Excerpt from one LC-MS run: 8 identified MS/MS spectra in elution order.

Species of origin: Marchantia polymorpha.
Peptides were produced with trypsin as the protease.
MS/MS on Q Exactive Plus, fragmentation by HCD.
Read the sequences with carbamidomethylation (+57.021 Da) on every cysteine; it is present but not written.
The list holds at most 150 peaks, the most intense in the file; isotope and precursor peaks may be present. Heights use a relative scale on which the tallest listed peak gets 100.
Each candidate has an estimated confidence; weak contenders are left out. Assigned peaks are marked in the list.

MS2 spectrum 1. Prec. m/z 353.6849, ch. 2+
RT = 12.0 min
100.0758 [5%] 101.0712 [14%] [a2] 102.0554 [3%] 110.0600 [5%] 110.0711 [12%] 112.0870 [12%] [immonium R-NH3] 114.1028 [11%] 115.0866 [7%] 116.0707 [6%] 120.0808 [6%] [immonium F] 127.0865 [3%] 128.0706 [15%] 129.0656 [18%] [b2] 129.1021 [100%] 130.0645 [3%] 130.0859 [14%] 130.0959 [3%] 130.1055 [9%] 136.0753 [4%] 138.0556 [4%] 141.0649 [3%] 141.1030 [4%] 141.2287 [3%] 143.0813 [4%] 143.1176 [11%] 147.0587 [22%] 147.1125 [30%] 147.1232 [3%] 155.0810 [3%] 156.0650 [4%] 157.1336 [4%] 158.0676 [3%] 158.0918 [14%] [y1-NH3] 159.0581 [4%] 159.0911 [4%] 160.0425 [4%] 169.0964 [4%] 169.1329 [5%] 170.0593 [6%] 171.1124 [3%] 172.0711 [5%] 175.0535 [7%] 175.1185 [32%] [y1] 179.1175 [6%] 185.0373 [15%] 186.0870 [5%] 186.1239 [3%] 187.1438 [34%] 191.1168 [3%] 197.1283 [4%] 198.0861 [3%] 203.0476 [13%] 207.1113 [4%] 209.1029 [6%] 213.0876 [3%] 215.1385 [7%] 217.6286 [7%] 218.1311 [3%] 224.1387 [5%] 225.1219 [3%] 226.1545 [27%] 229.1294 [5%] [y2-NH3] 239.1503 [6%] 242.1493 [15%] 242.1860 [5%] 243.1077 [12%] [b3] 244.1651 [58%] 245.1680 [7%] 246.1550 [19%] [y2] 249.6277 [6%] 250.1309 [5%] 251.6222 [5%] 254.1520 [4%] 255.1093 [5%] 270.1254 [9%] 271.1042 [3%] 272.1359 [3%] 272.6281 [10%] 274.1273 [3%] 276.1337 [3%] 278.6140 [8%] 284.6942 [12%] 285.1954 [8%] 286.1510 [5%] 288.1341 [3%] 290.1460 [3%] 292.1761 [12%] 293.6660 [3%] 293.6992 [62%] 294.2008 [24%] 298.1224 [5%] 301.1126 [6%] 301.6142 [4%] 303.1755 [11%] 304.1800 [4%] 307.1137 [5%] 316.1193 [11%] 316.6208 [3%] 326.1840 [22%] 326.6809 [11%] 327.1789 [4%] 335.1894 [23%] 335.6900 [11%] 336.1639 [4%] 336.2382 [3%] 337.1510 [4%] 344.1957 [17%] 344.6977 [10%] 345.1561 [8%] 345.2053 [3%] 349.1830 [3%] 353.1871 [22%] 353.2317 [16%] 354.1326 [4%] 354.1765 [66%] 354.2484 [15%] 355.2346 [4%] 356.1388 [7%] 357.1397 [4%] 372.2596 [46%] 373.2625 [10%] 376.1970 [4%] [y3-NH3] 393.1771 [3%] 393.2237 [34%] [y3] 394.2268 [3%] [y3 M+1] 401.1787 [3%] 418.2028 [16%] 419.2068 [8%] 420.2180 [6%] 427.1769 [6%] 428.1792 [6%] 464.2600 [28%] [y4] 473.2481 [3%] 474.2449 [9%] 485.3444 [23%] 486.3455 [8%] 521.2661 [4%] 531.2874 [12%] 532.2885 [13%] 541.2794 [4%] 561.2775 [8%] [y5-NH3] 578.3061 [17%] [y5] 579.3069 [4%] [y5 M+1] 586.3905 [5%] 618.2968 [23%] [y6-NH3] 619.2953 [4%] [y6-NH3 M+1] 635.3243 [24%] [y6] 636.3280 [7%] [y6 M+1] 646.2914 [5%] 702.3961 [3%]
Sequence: AGNAFAR
Reliability: almost certain
Runners-up: none
Precursor error: -0.8 ppm; Cleavages seen: 6 of 6; Neutral mass: 705.355 Da; Order taken from the database: none

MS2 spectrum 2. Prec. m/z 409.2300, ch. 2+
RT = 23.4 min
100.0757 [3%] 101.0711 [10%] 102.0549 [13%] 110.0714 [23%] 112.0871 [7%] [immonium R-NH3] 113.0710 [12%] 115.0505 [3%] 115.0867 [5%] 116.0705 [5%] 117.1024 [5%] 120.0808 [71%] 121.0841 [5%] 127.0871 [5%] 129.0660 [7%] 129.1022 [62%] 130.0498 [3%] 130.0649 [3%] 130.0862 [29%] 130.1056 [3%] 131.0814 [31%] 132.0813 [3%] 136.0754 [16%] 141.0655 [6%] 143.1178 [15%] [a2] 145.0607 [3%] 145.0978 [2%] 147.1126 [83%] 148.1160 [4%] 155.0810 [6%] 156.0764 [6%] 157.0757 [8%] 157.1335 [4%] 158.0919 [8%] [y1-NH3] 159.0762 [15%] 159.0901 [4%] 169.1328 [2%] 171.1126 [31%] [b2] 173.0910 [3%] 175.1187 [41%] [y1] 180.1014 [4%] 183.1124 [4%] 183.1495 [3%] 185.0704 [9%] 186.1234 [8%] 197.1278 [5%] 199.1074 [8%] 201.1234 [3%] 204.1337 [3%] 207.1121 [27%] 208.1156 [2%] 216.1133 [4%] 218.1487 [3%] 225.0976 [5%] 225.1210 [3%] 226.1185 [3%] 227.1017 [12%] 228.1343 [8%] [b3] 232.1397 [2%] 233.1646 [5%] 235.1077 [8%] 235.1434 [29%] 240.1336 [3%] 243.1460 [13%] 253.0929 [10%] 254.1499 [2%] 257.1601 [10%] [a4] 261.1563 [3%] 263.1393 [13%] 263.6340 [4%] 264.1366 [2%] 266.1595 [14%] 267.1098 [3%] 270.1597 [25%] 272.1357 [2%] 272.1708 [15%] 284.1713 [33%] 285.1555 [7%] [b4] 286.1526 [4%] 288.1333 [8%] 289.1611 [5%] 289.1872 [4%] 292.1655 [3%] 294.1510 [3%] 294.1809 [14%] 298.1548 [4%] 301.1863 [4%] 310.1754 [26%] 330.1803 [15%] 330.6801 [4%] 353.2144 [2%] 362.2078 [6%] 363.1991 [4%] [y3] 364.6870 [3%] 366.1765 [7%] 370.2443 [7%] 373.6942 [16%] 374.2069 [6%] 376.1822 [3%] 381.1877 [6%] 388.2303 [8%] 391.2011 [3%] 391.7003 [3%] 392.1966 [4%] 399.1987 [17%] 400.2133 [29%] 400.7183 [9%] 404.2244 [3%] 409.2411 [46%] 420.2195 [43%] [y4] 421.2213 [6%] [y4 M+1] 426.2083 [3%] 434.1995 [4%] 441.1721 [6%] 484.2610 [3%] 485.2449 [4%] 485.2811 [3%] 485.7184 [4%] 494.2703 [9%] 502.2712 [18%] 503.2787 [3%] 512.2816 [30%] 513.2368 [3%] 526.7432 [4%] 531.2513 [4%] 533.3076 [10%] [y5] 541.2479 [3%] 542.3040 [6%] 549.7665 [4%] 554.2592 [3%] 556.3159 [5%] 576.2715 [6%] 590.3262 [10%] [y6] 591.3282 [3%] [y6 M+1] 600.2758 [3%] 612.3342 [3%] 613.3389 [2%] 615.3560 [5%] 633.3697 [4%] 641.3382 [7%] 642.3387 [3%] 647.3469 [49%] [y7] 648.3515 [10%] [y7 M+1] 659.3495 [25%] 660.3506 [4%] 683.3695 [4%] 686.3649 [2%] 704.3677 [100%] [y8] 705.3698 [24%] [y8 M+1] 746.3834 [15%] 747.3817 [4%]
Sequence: LGGGLGSTR
Reliability: almost certain
Runners-up: none
Precursor error: +0.1 ppm; Cleavages seen: 7 of 8; Neutral mass: 816.445 Da; Order taken from the database: S7-T8
Probably co-isolated: ASFLDHK/2 at m/z 409.21, with y1 147.1126, b2 159.0762, y2 284.1713, y3 399.1987, y4 512.2816, y5 659.3495, y6 746.3834

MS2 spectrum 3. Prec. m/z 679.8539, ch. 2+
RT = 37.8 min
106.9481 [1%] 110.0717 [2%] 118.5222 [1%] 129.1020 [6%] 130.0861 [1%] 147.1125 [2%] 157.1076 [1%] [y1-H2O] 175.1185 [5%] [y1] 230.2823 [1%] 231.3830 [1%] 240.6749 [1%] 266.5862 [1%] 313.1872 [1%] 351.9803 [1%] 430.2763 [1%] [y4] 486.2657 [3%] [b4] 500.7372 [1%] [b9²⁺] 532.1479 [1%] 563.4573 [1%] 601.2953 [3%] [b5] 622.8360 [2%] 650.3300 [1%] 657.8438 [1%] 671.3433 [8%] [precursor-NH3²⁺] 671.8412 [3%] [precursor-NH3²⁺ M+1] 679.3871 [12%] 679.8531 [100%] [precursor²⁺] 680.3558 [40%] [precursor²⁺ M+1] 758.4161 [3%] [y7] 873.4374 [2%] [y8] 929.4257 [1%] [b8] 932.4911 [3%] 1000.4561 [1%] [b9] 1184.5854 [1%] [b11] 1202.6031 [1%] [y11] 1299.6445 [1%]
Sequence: RITDDQAEALAR
Reliability: almost certain
Runners-up: none
Precursor error: -1.3 ppm; Cleavages seen: 6 of 11; Neutral mass: 1357.693 Da; Order taken from the database: I2-D4, Q6-E8, L10-A11

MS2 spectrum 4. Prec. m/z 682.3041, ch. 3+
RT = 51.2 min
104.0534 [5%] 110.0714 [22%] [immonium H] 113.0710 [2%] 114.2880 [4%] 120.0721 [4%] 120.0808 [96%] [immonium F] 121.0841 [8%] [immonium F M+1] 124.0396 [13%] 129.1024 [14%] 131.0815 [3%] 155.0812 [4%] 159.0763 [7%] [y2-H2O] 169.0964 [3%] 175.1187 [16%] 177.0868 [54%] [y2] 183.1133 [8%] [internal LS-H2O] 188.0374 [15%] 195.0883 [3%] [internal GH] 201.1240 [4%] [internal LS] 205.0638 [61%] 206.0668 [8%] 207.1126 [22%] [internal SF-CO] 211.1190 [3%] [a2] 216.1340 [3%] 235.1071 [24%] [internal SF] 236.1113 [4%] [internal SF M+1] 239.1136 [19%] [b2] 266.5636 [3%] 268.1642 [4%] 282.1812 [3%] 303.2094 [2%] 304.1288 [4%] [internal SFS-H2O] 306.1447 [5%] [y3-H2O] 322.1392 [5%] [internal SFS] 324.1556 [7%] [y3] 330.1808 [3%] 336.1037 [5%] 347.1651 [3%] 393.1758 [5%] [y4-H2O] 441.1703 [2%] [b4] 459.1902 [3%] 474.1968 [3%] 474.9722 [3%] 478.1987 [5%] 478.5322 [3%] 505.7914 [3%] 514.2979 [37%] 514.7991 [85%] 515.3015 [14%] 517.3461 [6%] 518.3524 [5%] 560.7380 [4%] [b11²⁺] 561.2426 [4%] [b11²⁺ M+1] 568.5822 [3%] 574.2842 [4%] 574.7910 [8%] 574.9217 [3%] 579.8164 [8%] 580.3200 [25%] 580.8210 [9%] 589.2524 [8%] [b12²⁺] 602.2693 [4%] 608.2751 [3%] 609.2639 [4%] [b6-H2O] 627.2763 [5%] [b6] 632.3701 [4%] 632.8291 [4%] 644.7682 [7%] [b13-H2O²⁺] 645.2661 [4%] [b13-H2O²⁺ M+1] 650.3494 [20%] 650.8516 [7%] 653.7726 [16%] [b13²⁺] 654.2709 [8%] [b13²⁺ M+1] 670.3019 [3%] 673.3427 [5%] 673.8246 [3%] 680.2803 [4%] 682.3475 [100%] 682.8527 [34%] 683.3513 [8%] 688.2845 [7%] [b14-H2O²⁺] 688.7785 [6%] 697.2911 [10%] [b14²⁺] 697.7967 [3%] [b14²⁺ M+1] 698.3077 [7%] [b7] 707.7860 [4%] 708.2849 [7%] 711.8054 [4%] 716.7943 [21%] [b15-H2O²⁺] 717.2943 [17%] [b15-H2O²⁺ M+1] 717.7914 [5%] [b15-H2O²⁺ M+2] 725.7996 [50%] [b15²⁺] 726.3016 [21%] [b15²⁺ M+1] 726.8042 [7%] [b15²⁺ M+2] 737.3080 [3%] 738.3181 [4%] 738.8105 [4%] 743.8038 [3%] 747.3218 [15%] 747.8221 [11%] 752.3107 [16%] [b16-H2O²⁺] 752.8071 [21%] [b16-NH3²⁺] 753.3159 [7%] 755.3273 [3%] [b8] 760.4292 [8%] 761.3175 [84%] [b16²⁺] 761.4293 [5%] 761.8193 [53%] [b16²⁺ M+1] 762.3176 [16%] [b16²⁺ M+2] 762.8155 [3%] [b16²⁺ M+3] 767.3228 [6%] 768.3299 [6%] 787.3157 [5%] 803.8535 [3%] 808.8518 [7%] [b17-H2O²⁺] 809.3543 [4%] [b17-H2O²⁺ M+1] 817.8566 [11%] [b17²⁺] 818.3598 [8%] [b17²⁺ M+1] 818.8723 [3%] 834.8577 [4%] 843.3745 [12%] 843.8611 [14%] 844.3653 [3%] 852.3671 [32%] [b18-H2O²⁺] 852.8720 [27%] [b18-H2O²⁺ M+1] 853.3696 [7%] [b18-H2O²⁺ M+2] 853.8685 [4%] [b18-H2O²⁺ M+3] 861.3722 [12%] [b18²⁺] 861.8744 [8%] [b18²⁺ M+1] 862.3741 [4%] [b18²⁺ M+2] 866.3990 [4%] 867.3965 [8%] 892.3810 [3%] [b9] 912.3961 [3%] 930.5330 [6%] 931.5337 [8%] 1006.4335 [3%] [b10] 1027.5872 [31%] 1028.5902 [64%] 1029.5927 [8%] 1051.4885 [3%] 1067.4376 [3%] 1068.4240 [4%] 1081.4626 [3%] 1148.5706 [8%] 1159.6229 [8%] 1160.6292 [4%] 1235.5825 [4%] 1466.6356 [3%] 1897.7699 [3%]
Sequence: HTSDSVAGHNNGESGALSFSA
Reliability: almost certain
Runners-up: none
Precursor error: +1.1 ppm; Cleavages seen: 16 of 20; Protein match: Uncharacterized protein (AXG93_773s1860, A0A176WCI0); Neutral mass: 2043.890 Da; Order taken from the database: H1-T2, S3-D4, S5-V6, S20-A21
Probably co-isolated: GM[+15.9949]MPGIQDTLKR/2 at m/z 681.85, with y1 175.1187, b2 205.0638, b3 336.1037, y4 517.3461, y5 632.3701, y6 760.4292, y8 930.5330, y9 1027.5872

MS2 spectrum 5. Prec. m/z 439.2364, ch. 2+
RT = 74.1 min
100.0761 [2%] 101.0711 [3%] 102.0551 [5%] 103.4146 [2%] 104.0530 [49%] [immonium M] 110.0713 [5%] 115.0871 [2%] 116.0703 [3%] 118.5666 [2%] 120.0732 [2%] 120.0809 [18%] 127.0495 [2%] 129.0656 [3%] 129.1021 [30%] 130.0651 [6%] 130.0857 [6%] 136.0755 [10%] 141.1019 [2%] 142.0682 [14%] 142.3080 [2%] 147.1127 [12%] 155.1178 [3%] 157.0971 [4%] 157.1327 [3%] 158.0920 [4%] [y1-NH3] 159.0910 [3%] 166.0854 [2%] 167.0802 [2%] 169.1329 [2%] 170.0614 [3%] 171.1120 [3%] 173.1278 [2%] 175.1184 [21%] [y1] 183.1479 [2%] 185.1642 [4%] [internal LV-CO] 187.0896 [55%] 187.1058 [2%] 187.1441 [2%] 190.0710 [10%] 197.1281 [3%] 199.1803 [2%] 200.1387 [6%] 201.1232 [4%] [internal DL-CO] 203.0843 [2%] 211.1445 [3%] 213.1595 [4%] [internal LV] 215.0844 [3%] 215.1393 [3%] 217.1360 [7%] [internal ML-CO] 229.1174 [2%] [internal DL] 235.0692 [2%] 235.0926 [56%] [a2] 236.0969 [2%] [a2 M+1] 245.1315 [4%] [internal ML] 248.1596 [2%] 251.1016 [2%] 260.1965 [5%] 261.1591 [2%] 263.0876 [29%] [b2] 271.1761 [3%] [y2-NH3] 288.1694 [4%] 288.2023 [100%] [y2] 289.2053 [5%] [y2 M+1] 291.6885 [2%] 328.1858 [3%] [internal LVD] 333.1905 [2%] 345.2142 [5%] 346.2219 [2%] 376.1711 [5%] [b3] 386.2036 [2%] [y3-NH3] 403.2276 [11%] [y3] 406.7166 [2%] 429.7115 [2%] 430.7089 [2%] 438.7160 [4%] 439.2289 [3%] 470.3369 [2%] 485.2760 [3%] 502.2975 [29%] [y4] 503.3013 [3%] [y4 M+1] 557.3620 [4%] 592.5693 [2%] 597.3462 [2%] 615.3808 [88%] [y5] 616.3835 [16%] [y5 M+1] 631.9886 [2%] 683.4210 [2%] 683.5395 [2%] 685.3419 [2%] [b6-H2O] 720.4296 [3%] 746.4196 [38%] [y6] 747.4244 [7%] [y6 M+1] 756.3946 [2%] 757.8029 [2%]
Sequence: MMLVDLR
Reliability: almost certain
Runners-up: none
Precursor error: +2.4 ppm; Cleavages seen: 6 of 6; Protein match: AB hydrolase-1 domain-containing protein (AXG93_3569s1140, A0A176WHT0); Neutral mass: 876.458 Da; Order taken from the database: none

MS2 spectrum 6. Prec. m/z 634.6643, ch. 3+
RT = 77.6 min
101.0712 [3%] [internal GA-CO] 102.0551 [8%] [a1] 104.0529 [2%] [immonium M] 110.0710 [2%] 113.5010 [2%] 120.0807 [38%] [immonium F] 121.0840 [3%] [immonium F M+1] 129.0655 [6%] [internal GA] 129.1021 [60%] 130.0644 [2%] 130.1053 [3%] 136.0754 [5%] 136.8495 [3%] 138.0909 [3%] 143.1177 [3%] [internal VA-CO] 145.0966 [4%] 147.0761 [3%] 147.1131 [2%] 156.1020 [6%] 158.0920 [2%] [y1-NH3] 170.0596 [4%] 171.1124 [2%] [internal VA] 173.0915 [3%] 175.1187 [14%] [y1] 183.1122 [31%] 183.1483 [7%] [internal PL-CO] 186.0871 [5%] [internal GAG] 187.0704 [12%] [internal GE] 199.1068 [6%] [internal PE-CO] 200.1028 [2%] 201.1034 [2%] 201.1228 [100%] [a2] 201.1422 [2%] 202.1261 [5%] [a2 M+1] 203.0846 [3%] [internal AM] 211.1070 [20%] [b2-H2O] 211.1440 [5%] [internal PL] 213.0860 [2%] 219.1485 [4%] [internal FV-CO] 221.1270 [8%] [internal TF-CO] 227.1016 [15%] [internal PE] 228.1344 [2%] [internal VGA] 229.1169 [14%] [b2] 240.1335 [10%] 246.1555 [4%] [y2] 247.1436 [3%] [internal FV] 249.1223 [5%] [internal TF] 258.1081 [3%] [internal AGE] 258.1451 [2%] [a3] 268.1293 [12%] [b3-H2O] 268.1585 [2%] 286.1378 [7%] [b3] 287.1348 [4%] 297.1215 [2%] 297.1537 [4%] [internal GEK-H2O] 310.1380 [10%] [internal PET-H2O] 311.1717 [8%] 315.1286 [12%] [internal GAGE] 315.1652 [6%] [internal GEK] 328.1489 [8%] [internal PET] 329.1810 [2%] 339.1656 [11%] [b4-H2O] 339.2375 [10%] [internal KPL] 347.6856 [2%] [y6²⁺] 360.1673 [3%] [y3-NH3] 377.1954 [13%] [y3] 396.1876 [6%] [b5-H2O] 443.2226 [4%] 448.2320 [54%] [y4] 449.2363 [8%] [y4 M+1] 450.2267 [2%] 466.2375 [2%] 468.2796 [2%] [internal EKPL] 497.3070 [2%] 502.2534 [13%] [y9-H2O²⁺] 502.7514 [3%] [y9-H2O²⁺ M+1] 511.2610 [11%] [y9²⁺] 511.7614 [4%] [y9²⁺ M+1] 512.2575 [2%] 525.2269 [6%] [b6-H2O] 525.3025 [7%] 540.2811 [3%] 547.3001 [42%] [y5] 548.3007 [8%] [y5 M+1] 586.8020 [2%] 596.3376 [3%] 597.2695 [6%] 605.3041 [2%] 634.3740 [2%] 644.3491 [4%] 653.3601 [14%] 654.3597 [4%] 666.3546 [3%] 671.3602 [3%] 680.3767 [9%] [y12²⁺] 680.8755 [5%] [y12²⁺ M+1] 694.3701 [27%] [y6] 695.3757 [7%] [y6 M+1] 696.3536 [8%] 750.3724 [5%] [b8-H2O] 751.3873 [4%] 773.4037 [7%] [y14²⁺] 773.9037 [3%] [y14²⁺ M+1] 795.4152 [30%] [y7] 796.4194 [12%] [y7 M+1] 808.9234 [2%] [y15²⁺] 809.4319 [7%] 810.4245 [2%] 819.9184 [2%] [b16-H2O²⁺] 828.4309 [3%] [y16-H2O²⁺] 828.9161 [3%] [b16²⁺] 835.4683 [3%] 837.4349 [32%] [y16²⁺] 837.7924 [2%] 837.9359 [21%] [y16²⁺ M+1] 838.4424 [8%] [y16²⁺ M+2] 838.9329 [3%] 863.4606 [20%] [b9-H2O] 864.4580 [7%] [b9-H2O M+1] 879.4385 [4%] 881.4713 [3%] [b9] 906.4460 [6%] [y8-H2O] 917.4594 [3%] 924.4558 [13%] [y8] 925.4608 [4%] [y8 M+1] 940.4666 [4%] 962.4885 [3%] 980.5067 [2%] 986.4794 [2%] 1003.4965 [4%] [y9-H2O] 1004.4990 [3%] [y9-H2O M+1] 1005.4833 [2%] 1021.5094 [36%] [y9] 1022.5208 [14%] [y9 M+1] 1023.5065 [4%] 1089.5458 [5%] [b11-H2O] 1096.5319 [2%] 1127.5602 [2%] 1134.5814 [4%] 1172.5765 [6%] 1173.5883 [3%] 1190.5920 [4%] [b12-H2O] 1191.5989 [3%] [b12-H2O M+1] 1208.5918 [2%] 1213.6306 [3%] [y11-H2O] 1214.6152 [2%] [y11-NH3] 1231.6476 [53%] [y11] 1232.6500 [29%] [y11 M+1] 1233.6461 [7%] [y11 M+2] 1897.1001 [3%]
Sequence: EVGAGEKPLPETFVAMAR
Reliability: almost certain
Runners-up: none
Precursor error: -0.3 ppm; Cleavages seen: 14 of 17; Protein match: SAP domain-containing protein (AXG93_4324s1300, A0A176W175); Neutral mass: 1900.971 Da; Order taken from the database: E1-V2, G5-E6, P8-L9

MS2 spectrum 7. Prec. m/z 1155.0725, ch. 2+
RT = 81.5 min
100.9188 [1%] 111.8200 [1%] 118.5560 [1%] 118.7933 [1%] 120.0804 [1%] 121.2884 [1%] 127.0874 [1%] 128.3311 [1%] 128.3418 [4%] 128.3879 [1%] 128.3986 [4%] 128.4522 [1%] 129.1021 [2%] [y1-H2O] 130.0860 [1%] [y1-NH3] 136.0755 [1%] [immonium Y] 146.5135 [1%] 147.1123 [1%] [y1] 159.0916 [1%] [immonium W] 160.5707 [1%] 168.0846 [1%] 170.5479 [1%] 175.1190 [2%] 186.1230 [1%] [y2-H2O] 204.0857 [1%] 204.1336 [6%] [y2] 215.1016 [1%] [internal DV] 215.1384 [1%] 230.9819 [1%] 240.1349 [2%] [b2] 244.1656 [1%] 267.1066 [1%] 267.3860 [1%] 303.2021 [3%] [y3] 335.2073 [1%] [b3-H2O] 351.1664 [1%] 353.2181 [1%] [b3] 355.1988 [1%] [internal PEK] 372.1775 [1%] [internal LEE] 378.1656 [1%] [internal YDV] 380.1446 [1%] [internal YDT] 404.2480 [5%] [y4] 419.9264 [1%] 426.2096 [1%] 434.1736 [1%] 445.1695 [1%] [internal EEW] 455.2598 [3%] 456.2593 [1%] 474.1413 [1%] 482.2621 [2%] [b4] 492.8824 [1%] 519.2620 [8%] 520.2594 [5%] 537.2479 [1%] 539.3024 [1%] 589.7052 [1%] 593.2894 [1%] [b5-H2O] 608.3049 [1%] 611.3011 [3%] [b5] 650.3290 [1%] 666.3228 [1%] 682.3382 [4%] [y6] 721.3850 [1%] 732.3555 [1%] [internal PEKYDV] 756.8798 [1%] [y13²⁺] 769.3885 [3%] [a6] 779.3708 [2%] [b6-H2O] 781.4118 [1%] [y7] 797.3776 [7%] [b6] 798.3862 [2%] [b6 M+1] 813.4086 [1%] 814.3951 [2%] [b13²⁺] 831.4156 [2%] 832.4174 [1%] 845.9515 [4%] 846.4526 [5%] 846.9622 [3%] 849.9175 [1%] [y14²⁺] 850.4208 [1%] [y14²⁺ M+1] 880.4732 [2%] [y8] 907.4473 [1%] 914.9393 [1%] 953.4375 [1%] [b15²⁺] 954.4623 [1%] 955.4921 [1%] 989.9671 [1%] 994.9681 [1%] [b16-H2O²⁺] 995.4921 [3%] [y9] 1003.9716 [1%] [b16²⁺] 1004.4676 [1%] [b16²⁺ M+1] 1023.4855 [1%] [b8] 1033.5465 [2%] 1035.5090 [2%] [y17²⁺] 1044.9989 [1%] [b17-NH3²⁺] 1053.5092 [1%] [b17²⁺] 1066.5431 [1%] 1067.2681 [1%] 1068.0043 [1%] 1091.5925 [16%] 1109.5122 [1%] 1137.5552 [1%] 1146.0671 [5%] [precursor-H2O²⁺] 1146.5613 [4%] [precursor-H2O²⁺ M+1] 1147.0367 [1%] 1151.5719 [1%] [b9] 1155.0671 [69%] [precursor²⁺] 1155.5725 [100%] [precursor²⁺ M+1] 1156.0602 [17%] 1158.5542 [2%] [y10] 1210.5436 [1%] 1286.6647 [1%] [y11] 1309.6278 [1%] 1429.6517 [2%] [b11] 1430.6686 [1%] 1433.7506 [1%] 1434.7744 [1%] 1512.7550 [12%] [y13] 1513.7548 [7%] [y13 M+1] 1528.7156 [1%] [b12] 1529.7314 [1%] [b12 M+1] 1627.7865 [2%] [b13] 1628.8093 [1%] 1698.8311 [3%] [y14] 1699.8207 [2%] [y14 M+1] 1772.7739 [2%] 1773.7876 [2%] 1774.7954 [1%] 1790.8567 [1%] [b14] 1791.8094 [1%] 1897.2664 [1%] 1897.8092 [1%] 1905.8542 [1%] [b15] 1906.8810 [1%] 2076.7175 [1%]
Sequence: [-17.0265]-QKLEEWPEKYDVVYDTVGK
Reliability: almost certain
Runners-up: none
Precursor error: +1.8 ppm; Cleavages seen: 16 of 18; Protein match: Enoyl reductase (ER) domain-containing protein (AXG93_4620s1650, A0A176VX20); Neutral mass: 2308.130 Da; Order taken from the database: Q1-K2, P7-E8

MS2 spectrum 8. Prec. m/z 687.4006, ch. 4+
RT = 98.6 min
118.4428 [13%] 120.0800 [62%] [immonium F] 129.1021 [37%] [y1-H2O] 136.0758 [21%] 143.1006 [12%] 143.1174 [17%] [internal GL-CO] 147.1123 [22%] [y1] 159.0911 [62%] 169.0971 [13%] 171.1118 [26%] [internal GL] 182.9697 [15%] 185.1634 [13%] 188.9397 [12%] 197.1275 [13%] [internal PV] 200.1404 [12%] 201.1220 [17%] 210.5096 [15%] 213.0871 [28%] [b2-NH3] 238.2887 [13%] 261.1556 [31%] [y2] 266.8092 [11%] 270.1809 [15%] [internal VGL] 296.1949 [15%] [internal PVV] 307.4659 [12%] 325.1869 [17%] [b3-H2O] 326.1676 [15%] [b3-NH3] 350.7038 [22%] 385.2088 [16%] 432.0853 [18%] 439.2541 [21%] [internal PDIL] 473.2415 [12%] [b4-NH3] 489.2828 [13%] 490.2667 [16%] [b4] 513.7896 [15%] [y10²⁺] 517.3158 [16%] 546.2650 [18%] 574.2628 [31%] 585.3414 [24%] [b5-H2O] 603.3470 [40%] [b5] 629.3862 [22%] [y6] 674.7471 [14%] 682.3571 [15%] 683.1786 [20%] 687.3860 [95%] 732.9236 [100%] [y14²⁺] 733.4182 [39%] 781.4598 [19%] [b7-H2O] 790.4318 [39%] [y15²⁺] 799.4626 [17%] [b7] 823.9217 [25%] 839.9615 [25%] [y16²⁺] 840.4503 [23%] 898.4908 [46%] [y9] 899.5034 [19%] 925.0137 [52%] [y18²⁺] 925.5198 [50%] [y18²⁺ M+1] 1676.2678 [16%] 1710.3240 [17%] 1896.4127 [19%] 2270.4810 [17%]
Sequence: QTIFLPVVGLVDPDILKPGDLVGVNK
Reliability: highly likely
Runners-up: none
Precursor error: +1.9 ppm; Cleavages seen: 12 of 25; Protein match: AAA+ ATPase domain-containing protein (AXG93_862s1010, A0A176WJA4); Neutral mass: 2745.573 Da; Order taken from the database: Q1-F4, P6-V7, G9-L10, P13-L16, P18-D20, L21-V24